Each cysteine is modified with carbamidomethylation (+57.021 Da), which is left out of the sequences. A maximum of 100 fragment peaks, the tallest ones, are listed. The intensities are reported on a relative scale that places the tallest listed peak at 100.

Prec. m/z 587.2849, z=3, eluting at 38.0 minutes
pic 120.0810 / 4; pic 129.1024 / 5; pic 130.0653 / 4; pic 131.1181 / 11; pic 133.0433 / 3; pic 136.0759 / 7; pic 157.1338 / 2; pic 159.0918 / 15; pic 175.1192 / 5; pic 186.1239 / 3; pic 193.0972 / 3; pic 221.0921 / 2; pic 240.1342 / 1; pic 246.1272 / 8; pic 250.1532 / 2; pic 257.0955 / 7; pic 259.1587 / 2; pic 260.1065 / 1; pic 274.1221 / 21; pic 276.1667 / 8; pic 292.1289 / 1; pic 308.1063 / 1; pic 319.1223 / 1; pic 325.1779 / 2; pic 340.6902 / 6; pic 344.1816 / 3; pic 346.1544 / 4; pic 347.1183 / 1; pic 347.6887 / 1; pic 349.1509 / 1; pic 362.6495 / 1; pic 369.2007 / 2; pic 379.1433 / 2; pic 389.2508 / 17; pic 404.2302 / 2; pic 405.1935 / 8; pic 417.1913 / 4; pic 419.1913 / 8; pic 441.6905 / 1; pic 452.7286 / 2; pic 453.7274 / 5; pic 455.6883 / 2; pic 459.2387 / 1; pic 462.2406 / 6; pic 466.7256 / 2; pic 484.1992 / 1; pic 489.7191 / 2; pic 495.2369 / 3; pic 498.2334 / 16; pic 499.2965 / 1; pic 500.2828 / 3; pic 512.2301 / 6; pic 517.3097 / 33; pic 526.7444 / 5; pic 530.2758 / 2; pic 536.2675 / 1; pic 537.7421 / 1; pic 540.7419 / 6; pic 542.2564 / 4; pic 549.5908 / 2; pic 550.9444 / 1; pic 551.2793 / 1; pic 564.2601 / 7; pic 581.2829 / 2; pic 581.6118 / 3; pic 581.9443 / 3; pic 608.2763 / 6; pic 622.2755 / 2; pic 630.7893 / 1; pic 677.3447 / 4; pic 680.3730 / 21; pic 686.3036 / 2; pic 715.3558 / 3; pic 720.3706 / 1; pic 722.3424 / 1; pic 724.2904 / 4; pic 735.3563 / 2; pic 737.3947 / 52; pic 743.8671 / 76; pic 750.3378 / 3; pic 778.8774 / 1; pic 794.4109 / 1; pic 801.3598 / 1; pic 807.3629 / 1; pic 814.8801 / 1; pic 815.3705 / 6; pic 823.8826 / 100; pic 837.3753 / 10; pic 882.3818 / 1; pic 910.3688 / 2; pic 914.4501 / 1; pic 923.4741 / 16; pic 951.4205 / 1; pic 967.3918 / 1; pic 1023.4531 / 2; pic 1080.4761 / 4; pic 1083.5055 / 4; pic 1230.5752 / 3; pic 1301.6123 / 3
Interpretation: ICGKAFCWGYQLTR (0.99)
Modified residues: only the fixed ones
Molecular formula: C79H118N22O20S2
Calculated monoisotopic mass: 1758.8334 Da
Precursor error: -0.3 ppm
Backbone bonds with an ion: 13 of 13
Neutral mass: 1758.833 Da
Order not shown by the fragments: none
Fragment ions:
175.1192  y1
276.1667  y2
389.2508  y3
517.3097  y4
259.1587  y4^2
680.3730  y5
340.6902  y5^2
737.3947  y6
369.2007  y6^2
923.4741  y7
462.2406  y7^2
1083.5055  y8
542.2564  y8^2
1230.5752  y9
1301.6123  y10
715.3558  y11^2
743.8671  y12^2
823.8826  y13^2
549.5908  y13^3
274.1221  b2
459.2387  b4
530.2758  b5
677.3447  b6
837.3753  b7
419.1913  b7^2
1023.4531  b8
512.2301  b8^2
1080.4761  b9
540.7419  b9^2
622.2755  b10^2
686.3036  b11^2
186.1239  y3-H2O^2
499.2965  y4-H2O
500.2828  y4-NH3
250.1532  y4-H2O^2
720.3706  y6-NH3
453.7274  y7-NH3^2
735.3563  y12-NH3^2
814.8801  y13-H2O^2
815.3705  y13-NH3^2
246.1272  a2
581.2829  prec-H2O^3
581.6118  prec-NH3^3
193.0972  int(GY-CO)
221.0921  int(GY)
292.1289  int(YQ)
308.1063  int(FC)
319.1223  int(CW-CO)
346.1544  int(CGK)
347.1183  int(CW)
349.1509  int(GYQ)
379.1433  int(AFC)
404.2302  int(GKAF)
417.1913  int(CGKA)
120.0810  imm. F
133.0433  imm. C(cam)
136.0759  imm. Y
159.0918  imm. W
581.9443  prec-NH3^3 iso1

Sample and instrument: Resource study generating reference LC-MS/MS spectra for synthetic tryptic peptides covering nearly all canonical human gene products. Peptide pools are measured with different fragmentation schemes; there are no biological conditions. Fragmentation was carried out by HCD. Material: synthetic peptides.